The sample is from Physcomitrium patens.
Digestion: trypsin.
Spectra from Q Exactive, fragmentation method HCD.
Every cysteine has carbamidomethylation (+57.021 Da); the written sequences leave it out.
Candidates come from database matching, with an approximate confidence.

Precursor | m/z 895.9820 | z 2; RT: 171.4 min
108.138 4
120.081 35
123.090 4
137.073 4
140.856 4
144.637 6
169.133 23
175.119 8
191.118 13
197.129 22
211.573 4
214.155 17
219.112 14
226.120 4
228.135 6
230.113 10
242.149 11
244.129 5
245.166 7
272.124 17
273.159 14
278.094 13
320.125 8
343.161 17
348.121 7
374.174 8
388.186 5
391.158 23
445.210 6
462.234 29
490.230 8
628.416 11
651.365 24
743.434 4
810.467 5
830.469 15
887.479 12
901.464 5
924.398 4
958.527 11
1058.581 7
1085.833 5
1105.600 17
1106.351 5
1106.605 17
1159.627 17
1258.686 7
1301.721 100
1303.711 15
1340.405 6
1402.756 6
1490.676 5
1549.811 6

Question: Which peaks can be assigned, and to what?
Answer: 175.119 is y1 +R | 628.416 is y5 | 743.434 is y6 +D | 830.469 is y7 +S | 958.527 is y8 +Q | 1105.600 is y9 +F | 1301.721 is y11 +PV | 651.365 is y11++ | 219.112 is b2 +AF | 391.158 is b4 +DG | 490.230 is b5 +V | 191.118 is a2 | 462.234 is a5 | 169.133 is internal-VP-CO | 197.129 is internal-VP | 228.135 is internal-NL | 272.124 is internal-DGV | 320.125 is internal-FDG | 343.161 is internal-DNL | 120.081 is Imm-F | 1106.605 is y9 13C

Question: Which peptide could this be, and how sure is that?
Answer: {"AFDGVPVFQSDNLILR": 0.90}